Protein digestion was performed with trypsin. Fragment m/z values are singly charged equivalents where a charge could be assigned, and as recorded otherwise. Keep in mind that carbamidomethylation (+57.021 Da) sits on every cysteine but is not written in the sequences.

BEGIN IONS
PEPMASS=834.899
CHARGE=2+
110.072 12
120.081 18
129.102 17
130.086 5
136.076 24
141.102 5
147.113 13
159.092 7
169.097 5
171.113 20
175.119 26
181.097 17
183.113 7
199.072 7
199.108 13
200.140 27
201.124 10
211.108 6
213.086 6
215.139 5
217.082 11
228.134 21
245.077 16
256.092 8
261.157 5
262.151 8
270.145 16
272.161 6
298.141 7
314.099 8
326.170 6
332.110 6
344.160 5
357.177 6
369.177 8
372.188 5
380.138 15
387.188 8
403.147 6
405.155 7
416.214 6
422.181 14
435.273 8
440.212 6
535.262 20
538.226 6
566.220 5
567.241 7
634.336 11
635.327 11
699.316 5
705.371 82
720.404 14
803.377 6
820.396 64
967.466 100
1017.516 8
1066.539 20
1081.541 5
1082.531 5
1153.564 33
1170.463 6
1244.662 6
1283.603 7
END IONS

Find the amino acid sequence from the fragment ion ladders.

Taking the precursor at m/z 834.899 with its charge of 2+, we get a neutral mass of 1667.783 Da.

For the y series, read from the C-terminus and start from water plus a proton (19.018):
y1 175.119: +156.101 = R
y2 262.151: +87.032 = S
y3 422.181: +160.030 = C(+57.02)
y4 535.262: +113.081 = L/I
y5 634.336: +99.074 = V
y6 705.371: +71.035 = A
y7 820.396: +115.025 = tentatively D
y8 967.466: +147.070 = F
y9 1066.539: +99.073 = V
y10 1153.564: +87.025 = S
The whole peptide (MH+) lies 515.23 above the last y ion, matching residues left unassigned

b ions read from the N-terminal end; the starting point is a proton (1.007):
b2 171.113: +170.106 = a gap that could be A + V, or G + L/I
b3 272.161: +101.048 = T
b4 387.188: +115.027 = D

The complement of y 1153.564 lies 129.05 from b 387.188: E

These steps get as far as [170.106 Da]TDESVF[115.025 Da]AVLCSR, leaving the gaps open. Each L may be isoleucine.

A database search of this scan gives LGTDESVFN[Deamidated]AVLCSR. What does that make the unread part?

LG accounts for the 170.106 gap (calc. 170.106).
N[Deamidated] accounts for the 115.025 gap (calc. 115.027).
Calculated mass 1667.782 Da; observed 1667.783 Da.

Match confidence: 99%
Annotation: 175.119 y1, 262.151 y2, 422.181 y3, 535.262 y4, 634.336 y5, 705.371 y6, 820.396 y7, 967.466 y8, 1066.539 y9, 1153.564 y10, 699.316 y12++, 171.113 b2, 272.161 b3, 387.188 b4, 405.155 y3-NH3, 803.377 y7-NH3, 369.177 b4-H2O, 199.072 int. TD-H2O, 217.082 int. TD, 245.077 int. DE, 314.099 int. DES-H2O, 332.110 int. DES, 403.147 int. GTDE, 120.081 imm F